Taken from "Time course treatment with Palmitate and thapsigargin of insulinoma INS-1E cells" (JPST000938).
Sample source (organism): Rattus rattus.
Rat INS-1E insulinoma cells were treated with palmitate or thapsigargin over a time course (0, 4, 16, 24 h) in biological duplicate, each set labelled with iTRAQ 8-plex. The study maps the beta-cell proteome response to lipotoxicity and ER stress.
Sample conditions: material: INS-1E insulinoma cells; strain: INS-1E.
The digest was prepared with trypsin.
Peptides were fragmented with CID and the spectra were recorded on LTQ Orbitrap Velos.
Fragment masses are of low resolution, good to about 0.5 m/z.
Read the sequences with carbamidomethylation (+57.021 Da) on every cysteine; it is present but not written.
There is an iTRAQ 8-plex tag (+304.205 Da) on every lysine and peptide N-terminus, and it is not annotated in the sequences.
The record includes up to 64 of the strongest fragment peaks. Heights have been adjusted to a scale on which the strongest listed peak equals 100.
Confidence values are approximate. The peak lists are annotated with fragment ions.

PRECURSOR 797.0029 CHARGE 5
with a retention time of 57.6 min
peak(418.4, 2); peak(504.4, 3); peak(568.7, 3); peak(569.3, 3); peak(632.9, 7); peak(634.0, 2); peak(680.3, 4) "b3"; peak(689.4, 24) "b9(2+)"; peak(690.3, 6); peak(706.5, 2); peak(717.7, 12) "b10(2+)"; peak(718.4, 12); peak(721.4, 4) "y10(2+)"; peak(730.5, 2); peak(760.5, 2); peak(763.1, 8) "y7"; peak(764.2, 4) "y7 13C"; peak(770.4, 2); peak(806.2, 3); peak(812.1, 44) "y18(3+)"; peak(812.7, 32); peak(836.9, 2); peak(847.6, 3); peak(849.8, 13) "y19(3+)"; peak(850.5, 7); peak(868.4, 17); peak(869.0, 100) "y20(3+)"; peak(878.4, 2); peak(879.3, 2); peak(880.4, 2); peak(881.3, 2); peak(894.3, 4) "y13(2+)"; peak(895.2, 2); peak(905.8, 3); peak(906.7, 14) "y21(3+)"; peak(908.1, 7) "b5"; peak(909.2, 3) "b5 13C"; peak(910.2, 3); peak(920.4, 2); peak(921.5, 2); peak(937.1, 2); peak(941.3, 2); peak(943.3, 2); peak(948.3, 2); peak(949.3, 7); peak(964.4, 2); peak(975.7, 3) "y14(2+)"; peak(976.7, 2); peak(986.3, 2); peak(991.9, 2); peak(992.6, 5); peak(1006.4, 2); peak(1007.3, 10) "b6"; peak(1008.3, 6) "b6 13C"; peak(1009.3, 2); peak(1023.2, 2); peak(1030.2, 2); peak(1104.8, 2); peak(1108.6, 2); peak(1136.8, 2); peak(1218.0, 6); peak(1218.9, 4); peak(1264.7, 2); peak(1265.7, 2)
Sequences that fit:
1. LM(ox)DLDVEQLGIPEQEYSCVVKM(ox)PSGEFAR (firm)
Mods: oxidation on M2 and oxidation on M22; Error: -1.2 ppm; Intensity explained: 59%; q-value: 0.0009; Precursor neutral mass: 3979.978 Da